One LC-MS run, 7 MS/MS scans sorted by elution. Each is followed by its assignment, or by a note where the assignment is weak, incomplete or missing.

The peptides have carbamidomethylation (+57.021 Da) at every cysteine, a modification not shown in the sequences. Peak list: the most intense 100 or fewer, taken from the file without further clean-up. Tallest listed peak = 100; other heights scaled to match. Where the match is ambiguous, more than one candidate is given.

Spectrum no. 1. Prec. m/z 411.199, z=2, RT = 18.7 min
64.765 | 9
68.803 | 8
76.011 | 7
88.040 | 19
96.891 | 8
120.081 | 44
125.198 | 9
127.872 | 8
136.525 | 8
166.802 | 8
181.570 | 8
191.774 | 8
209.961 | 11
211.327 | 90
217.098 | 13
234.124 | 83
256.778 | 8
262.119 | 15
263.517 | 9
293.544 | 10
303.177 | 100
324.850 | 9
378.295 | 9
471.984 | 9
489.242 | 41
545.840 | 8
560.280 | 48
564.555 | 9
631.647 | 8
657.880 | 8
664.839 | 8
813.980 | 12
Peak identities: 88.040 is imm D
Peptide candidates:
1. SLEETDK, 35%

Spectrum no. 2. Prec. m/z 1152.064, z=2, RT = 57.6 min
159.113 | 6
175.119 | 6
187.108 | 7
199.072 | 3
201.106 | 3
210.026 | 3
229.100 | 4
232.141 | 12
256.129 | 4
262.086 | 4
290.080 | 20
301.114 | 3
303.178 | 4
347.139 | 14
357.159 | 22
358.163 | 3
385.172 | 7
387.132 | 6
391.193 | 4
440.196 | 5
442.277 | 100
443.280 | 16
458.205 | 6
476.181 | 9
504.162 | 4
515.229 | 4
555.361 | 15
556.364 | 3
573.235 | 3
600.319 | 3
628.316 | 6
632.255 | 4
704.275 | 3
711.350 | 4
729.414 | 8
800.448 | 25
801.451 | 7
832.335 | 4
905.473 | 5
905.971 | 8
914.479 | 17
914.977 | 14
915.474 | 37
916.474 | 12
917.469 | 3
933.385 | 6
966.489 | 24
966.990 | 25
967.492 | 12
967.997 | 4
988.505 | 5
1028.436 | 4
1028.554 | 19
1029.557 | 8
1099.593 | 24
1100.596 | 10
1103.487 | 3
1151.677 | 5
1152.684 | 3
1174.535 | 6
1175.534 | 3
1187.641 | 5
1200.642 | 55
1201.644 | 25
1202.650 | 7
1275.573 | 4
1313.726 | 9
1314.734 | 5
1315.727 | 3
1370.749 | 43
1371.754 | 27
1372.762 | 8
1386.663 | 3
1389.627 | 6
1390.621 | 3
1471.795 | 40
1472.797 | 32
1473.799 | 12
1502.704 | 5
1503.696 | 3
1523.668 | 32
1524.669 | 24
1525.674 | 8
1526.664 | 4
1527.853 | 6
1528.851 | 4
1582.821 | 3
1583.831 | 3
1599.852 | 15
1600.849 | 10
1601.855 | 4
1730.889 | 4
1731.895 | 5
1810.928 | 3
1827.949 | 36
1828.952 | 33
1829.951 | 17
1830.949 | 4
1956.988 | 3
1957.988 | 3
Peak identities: 175.119 is y1 | 232.141 is y2 | 1174.535 is y11 | 1275.573 is y12 | 1389.627 is y13 | 1502.704 is y14 | 1028.554 is b9 | 1956.988 is b18 | 1029.557 is b9 iso1 | 1175.534 is y11 iso1 | 1390.621 is y13 iso1 | 1503.696 is y14 iso1 | 1957.988 is b18 iso1
Peptide candidates:
1. NGQIQFIINTPSGEESQLDGR, 30%

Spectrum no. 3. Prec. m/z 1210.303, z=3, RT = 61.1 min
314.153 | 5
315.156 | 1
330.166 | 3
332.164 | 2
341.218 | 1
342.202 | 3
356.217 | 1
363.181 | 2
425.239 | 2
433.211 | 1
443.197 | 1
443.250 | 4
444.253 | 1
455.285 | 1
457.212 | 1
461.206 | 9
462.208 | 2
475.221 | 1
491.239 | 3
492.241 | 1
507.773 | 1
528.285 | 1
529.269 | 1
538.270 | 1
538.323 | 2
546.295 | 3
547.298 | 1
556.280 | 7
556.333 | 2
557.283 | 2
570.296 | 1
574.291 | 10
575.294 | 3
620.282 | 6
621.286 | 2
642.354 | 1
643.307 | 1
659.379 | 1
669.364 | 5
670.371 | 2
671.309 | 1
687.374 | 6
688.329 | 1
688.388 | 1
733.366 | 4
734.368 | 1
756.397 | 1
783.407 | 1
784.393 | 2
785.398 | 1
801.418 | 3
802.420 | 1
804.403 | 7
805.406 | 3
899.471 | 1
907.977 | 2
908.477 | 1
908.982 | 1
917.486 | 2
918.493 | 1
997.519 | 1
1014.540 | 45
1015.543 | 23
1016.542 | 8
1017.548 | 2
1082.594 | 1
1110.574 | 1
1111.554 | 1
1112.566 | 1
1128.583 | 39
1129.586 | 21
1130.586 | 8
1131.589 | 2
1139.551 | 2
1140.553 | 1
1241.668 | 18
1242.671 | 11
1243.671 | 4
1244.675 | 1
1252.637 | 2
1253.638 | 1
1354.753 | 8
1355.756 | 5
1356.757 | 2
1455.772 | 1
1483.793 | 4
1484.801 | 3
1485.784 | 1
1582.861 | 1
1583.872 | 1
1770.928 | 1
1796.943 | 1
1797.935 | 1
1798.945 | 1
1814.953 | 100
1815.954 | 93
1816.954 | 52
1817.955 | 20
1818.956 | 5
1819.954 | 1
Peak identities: no ion series assigned
Peptide candidates: unidentified

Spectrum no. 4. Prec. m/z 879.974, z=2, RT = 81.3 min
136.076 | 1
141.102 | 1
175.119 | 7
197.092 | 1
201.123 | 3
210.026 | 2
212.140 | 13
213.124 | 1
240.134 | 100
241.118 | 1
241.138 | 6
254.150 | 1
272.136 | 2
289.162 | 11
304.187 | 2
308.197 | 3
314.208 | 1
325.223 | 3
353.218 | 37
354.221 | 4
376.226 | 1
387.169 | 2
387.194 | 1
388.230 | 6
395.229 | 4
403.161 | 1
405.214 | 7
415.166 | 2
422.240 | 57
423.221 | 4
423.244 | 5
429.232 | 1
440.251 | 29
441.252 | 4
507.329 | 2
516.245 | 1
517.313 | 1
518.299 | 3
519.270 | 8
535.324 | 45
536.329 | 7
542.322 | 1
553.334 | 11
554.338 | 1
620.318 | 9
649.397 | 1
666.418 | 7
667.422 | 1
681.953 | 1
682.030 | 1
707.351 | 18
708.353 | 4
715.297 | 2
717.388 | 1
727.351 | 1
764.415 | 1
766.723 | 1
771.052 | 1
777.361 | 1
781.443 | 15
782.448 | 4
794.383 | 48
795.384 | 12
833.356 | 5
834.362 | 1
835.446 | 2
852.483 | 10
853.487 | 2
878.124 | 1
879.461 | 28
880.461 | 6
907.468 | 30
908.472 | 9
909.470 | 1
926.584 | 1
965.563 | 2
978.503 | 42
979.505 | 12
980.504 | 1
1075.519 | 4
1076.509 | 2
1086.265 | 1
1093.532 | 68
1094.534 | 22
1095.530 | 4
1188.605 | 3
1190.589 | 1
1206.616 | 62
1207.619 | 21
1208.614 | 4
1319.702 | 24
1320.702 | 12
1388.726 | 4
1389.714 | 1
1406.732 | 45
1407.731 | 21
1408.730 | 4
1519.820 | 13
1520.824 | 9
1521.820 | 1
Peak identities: no ion series assigned
Peptide candidates: no peptide assigned

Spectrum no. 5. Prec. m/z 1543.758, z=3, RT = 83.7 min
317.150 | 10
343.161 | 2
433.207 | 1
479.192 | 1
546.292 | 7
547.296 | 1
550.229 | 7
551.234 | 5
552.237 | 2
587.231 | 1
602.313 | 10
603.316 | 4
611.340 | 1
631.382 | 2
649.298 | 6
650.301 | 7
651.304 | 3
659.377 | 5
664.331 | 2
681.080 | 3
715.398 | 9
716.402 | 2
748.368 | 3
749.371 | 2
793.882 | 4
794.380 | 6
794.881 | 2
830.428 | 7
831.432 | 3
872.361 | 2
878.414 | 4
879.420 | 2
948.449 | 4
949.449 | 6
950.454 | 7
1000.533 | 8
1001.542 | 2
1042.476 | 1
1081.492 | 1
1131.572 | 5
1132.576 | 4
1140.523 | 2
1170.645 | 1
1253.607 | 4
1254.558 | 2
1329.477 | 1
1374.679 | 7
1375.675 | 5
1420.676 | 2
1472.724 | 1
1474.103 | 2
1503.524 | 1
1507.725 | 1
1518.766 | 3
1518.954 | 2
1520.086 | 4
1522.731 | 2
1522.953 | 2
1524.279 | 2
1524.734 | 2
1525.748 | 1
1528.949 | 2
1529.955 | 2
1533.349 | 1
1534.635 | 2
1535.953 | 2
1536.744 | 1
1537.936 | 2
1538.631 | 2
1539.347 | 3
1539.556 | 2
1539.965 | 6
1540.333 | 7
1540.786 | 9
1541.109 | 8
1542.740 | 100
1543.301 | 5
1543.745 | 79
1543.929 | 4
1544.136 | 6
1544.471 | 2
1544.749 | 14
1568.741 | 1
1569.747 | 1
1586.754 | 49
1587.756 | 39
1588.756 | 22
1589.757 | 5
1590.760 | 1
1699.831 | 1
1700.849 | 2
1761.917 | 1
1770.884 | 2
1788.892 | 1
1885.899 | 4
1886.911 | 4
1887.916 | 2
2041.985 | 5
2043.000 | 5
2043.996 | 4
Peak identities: no ion series assigned
Peptide candidates: no peptide assigned

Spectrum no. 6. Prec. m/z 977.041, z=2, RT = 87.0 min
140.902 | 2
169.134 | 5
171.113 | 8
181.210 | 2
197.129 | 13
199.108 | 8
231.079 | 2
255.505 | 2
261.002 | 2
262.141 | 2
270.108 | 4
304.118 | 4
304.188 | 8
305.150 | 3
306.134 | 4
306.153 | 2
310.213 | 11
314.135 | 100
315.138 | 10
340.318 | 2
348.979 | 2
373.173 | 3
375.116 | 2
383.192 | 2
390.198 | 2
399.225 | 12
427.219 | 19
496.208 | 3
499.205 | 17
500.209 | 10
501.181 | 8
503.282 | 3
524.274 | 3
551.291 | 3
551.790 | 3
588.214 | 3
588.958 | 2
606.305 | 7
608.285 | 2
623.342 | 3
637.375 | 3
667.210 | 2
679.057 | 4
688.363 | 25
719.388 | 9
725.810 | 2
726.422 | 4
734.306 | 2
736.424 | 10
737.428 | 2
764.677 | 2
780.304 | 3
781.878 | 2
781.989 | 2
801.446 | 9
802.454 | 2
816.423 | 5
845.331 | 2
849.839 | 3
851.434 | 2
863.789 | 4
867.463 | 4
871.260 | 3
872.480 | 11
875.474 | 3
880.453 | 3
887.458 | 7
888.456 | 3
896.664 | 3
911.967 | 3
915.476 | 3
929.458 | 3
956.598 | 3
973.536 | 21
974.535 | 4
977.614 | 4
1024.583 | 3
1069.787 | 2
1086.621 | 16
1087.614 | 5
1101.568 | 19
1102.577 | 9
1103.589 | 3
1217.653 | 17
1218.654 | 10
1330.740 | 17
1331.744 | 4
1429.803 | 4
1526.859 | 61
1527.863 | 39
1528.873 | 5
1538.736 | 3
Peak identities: no ion series assigned
Peptide candidates: no peptide assigned

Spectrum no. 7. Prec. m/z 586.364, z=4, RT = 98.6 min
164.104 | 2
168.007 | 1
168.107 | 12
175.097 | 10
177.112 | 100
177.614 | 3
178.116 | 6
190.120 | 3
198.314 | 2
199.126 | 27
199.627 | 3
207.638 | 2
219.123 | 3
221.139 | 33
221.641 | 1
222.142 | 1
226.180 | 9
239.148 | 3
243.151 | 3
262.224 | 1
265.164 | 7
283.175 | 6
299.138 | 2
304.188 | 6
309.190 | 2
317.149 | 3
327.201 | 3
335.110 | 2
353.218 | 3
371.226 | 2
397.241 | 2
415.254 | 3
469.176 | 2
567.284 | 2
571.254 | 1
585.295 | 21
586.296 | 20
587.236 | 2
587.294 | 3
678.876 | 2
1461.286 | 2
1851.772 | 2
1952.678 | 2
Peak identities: no ion series assigned
Peptide candidates: not identified

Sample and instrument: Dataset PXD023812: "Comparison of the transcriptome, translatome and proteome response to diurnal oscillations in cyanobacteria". The sample was prepared from Synechocystis sp. PCC 6803 substr. GT-I. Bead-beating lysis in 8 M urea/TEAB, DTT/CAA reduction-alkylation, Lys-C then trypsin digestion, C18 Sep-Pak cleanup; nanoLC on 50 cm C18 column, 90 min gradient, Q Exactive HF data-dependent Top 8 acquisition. Proteolysis: trypsin. Fragmentation by HCD; spectra measured on Q Exactive HF.